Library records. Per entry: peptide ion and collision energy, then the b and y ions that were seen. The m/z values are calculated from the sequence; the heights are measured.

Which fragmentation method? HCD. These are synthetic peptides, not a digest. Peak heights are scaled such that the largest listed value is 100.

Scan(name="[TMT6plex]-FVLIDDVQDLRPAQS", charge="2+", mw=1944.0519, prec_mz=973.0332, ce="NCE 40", peak_list=[
    (234.108,8,"y2"),
    (305.146,3,"y3"),
    (377.239,98,"b1"),
    (402.198,25,"y4"),
    (476.307,70,"b2"),
    (558.299,6,"y5"),
    (589.391,47,"b3"),
    (671.383,100,"y6"),
    (702.475,12,"b4"),
    (772.438,3,"b11++"),
    (786.410,3,"y7"),
    (817.502,13,"b5"),
    (914.469,3,"y8"),
    (932.529,25,"b6"),
    (1013.537,17,"y9"),
    (1031.597,4,"b7"),
    (1128.564,12,"y10"),
    (1159.656,2,"b8"),
    (1243.591,5,"y11"),
    (1274.683,6,"b9"),
    (1356.675,5,"y12"),
    (1387.767,1,"b10"),
    (1469.759,4,"y13"),
    (1568.828,2,"y14")
])

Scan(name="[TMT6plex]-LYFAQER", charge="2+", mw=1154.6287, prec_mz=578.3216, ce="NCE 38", peak_list=[
    (175.119,100,"y1"),
    (304.162,9,"y2"),
    (343.254,49,"b1"),
    (432.220,5,"y3"),
    (503.257,9,"y4"),
    (506.318,48,"b2"),
    (650.326,14,"y5"),
    (653.386,47,"b3"),
    (724.423,32,"b4"),
    (813.389,27,"y6"),
    (852.482,13,"b5"),
    (981.524,9,"b6")
])

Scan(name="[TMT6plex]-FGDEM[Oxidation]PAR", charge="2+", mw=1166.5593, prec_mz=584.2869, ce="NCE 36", peak_list=[
    (175.119,60,"y1"),
    (246.156,1,"y2"),
    (343.209,18,"y3"),
    (377.239,16,"b1"),
    (434.260,5,"b2"),
    (490.244,6,"y4"),
    (549.287,100,"b3"),
    (619.287,13,"y5"),
    (678.330,65,"b4"),
    (791.335,3,"y7"),
    (825.365,17,"b5"),
    (993.455,4,"b7")
])

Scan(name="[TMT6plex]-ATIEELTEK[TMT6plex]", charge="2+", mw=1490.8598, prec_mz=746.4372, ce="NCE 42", peak_list=[
    (301.207,89,"b1"),
    (376.276,73,"y1"),
    (402.255,100,"b2"),
    (505.318,29,"y2"),
    (515.339,33,"b3"),
    (606.366,34,"y3"),
    (644.382,49,"b4"),
    (719.450,20,"y4"),
    (773.424,55,"b5"),
    (848.493,11,"y5"),
    (886.508,17,"b6"),
    (977.535,11,"y6"),
    (987.556,8,"b7"),
    (1090.619,5,"y7"),
    (1116.599,4,"b8"),
    (1191.667,5,"y8")
])

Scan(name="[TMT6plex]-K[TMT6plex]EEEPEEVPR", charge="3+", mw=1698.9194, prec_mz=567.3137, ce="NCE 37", peak_list=[
    (175.119,25,"y1"),
    (272.172,24,"y2"),
    (294.218,7,"b1++"),
    (358.739,20,"b2++"),
    (363.693,6,"y6++"),
    (371.240,37,"y3"),
    (423.260,35,"b3++"),
    (487.782,61,"b4++"),
    (500.283,23,"y4"),
    (536.308,10,"b5++"),
    (587.428,2,"b1"),
    (600.829,54,"b6++"),
    (629.325,6,"y5"),
    (665.351,100,"b7++"),
    (714.885,24,"b8++"),
    (726.378,52,"y6"),
    (763.411,12,"b9++"),
    (845.513,3,"b3"),
    (855.421,11,"y7"),
    (974.556,8,"b4"),
    (984.463,8,"y8"),
    (1113.506,7,"y9"),
    (1200.651,1,"b6"),
    (1329.694,2,"b7")
])

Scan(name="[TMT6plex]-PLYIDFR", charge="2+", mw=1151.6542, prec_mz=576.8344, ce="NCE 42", peak_list=[
    (175.119,19,"y1"),
    (322.187,100,"y2"),
    (327.223,1,"b1"),
    (437.214,1,"y3"),
    (440.307,17,"b2"),
    (603.370,17,"b3"),
    (713.362,1,"y5"),
    (716.454,3,"b4"),
    (826.446,1,"y6"),
    (831.481,14,"b5")
])

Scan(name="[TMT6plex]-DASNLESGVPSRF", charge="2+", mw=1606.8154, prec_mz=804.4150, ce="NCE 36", peak_list=[
    (322.187,8,"y2"),
    (345.197,100,"b1"),
    (409.219,5,"y3"),
    (416.234,37,"b2"),
    (503.266,25,"b3"),
    (506.272,58,"y4"),
    (605.341,6,"y5"),
    (617.309,57,"b4"),
    (662.362,17,"y6"),
    (721.875,45,"b12++"),
    (730.393,48,"b5"),
    (749.394,72,"y7"),
    (859.436,49,"b6"),
    (878.437,18,"y8"),
    (946.468,14,"b7"),
    (991.521,14,"y9"),
    (1003.489,69,"b8"),
    (1102.558,48,"b9"),
    (1105.564,11,"y10"),
    (1192.596,17,"y11"),
    (1263.633,40,"y12")
])

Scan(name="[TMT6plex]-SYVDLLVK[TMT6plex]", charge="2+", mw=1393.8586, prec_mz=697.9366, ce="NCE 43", peak_list=[
    (317.202,41,"b1"),
    (376.276,61,"y1"),
    (475.344,35,"y2"),
    (480.266,37,"b2"),
    (579.334,17,"b3"),
    (588.428,20,"y3"),
    (694.361,100,"b4"),
    (701.512,24,"y4"),
    (807.445,36,"b5"),
    (816.539,10,"y5"),
    (915.608,5,"y6"),
    (920.529,22,"b6"),
    (1019.597,6,"b7"),
    (1078.671,3,"y7")
])

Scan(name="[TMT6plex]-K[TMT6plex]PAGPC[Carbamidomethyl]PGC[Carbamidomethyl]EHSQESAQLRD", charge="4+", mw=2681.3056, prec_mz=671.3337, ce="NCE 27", peak_list=[
    (290.146,7,"y2"),
    (294.218,63,"b1++"),
    (378.263,8,"b3++"),
    (403.230,6,"y3"),
    (406.773,11,"b4++"),
    (517.249,8,"y9++"),
    (531.289,6,"y4"),
    (535.315,32,"b6++"),
    (550.615,100,"b11+++"),
    (579.625,74,"b12+++"),
    (585.779,28,"y10++"),
    (587.428,18,"b1"),
    (602.326,13,"y5"),
    (612.352,14,"b8++"),
    (622.311,42,"b13+++"),
    (624.265,7,"y16+++"),
    (665.326,78,"b14+++"),
    (689.358,42,"y6"),
    (692.367,19,"b9++"),
    (694.336,22,"b15+++"),
    (699.302,15,"y19+++"),
    (718.015,8,"b16+++"),
    (756.889,60,"b10++"),
    (760.702,17,"b17+++"),
    (807.352,13,"y14++"),
    (818.400,30,"y7"),
    (825.418,10,"b11++"),
    (946.459,21,"y8"),
    (964.405,4,"y17++"),
    (1033.491,41,"y9"),
    (1048.450,21,"y19++"),
    (1170.550,5,"y10")
])

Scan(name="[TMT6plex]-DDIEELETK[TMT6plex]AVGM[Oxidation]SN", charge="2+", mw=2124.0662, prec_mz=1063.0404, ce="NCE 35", peak_list=[
    (133.061,2,"y1"),
    (220.093,5,"y2"),
    (345.197,35,"b1"),
    (460.224,100,"b2"),
    (573.308,20,"b3"),
    (702.351,24,"b4"),
    (766.416,28,"b9++"),
    (801.935,37,"b10++"),
    (831.393,29,"b5"),
    (851.469,23,"b11++"),
    (879.980,15,"b12++"),
    (944.477,15,"b6"),
    (951.513,4,"y7"),
    (953.498,3,"b13++"),
    (997.014,1,"b14++"),
    (1052.561,2,"y8"),
    (1073.520,16,"b7"),
    (1174.568,6,"b8"),
    (1531.826,1,"b9"),
    (1602.863,4,"b10")
])

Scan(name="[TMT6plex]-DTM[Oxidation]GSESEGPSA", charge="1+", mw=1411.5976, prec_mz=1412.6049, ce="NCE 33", peak_list=[
    (274.140,14,"y3"),
    (331.161,13,"y4"),
    (345.197,100,"b1"),
    (446.245,59,"b2"),
    (460.204,3,"y5"),
    (547.236,6,"y6"),
    (593.280,27,"b3"),
    (650.302,14,"b4"),
    (737.334,21,"b5"),
    (866.376,48,"b6"),
    (953.408,25,"b7"),
    (1082.451,51,"b8"),
    (1139.472,35,"b9"),
    (1323.557,5,"b11")
])